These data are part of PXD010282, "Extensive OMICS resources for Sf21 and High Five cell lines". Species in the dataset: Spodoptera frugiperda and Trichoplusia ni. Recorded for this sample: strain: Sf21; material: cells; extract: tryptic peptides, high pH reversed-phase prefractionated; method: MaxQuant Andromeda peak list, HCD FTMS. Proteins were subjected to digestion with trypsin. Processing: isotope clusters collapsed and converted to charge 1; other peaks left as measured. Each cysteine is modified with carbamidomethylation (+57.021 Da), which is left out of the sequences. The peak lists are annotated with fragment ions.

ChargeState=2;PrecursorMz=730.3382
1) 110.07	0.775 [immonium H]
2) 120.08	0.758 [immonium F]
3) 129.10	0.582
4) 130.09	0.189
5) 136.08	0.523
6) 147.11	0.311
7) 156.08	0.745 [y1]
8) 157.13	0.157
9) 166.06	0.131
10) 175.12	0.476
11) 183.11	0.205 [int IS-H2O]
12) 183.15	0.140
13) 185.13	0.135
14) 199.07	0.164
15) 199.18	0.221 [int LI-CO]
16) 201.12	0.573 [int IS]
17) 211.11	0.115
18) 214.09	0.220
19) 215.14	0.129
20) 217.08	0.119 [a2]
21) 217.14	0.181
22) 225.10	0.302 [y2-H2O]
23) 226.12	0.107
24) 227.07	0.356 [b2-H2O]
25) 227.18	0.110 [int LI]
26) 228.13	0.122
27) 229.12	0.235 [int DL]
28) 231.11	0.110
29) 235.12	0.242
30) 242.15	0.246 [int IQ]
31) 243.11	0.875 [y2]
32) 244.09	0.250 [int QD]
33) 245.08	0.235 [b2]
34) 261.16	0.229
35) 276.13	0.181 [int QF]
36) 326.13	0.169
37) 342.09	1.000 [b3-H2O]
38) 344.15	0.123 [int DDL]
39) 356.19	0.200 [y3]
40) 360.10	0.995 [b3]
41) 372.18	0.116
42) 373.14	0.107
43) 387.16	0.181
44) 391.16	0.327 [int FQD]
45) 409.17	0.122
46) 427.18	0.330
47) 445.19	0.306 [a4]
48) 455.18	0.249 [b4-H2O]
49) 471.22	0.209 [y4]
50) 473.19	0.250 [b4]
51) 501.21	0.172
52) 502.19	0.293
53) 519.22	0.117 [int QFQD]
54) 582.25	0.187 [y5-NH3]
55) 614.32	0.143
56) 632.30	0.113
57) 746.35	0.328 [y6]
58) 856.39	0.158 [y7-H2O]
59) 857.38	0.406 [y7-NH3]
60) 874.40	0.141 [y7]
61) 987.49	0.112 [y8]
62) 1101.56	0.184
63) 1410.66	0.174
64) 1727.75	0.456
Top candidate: EDDLIQFQDISH - 99%
Molecular formula: C63H94N16O24
Calculated monoisotopic mass: 1458.6627 Da
Intensity explained: 62%
Cleavages seen: 9 of 11
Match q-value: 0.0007
Organism: Spodoptera frugiperda
Observed mass: 1458.662 Da
Peptide ends: one end was not made by the enzyme